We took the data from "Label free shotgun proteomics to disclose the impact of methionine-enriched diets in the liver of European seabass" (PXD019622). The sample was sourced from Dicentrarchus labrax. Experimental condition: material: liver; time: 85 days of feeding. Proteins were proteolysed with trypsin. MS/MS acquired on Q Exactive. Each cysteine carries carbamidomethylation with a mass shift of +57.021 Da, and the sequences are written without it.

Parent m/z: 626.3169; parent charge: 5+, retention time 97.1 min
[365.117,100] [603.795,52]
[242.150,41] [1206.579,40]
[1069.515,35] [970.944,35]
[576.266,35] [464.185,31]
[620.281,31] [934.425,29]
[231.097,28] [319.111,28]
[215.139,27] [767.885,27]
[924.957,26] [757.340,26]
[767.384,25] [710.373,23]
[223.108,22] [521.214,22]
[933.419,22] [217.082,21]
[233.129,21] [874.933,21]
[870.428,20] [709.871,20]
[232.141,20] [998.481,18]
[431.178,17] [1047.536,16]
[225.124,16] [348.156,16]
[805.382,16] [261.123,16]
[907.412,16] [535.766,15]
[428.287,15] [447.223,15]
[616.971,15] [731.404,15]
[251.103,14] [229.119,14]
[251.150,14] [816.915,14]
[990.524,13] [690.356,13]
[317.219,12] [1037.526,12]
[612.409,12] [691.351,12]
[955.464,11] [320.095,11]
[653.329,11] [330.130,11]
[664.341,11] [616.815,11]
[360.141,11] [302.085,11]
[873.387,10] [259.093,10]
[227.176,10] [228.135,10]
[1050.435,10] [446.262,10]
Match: LQVEHTVTEEITDVDLVHAQLHVCEGR (near certain)
Modifications: only the fixed ones
Elemental formula: C133H215N39O46S
Calculated mass: 3126.5404 Da
Matched intensity: 41%
Bond coverage: 15 of 26
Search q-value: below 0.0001
Source protein: Pyruvate carboxylase (LOC127379184, A0A8C4HME9)
Observed mass: 3126.548 Da
Stretches of unproven order: L1-Q2, V3-E9, E10-I11, T12-D13, C24-E25, G26-R27
Interpreted peaks:
225.12  b2-NH3
232.14  y2
242.15  b2
330.13  DVD internal
360.14  TEE internal
431.18  TDVD internal
521.21  y4
603.80  y10^2
616.97  y16^3
620.28  y5
653.33  y11^2
690.36  b6-H2O
709.87  y12^2
710.37  y12^2 isotope
757.34  y6
767.38  y13^2
767.89  y13^2 isotope
816.92  y14^2
870.43  y7
924.96  y16^2
998.48  y8
1037.53  b9
1069.52  y9
1206.58  y10